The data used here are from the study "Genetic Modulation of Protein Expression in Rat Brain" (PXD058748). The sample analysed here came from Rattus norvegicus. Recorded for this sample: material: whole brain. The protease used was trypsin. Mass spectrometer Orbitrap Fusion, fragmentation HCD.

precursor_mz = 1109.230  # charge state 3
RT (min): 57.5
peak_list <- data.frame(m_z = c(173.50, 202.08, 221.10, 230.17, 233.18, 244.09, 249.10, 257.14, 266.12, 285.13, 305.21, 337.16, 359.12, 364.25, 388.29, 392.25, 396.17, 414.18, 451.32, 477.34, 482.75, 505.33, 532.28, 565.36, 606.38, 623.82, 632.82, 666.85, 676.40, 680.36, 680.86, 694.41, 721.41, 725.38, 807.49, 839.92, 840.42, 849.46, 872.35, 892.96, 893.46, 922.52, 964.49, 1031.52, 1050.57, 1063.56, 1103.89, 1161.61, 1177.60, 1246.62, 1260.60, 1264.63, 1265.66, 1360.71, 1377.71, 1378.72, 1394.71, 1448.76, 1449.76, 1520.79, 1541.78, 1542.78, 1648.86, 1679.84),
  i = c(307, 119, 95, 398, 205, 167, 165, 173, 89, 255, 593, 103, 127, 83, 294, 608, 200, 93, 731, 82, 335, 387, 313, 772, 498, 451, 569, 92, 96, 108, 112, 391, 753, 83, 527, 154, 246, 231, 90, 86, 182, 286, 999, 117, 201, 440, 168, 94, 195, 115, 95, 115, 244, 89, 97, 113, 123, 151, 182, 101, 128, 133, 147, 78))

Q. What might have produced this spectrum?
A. (tmtpro)-SLTDQDVNSLAAQHFESQQDLENK(tmtpro), 99%

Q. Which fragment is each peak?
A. 202.08 is int(NS), 244.09 is int(DQ), 257.14 is int(HF-CO), 266.12 is int(QH), 285.13 is int(HF), 305.21 is whole tag, 337.16 is int(AQH), 359.12 is int(DQD), 364.25 is a(1), 392.25 is b(1), 396.17 is int(HFE-H2O), 414.18 is int(HFE), 451.32 is y(1), 477.34 is a(2), 505.33 is b(2), 565.36 is y(2), 606.38 is b(3), 676.40 is y(3)-H2O, 694.41 is y(3), 721.41 is b(4), 807.49 is y(4), 839.92 is y(11)++, 840.42 is y(11)++ isotope, 849.46 is b(5), 892.96 is b(14)++, 893.46 is b(14)++ isotope, 922.52 is y(5), 964.49 is b(6), 1050.57 is y(6), 1063.56 is b(7), 1161.61 is y(7)-NH3, 1177.60 is b(8), 1246.62 is b(9)-H2O, 1264.63 is b(9), 1265.66 is y(8), 1377.71 is b(10), 1378.72 is b(10) isotope, 1394.71 is y(9), 1448.76 is b(11), 1449.76 is b(11) isotope, 1541.78 is y(10), 1542.78 is y(10) isotope

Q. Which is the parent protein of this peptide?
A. FERRY endosomal RAB5 effector complex subunit 3 (Ferry3, D4A770), residues 184 to 207.

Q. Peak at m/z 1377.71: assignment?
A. The ion observed at m/z 1377.71 is b(10). It represents the first 10 residues (SLTDQDVNSL), charge 1+.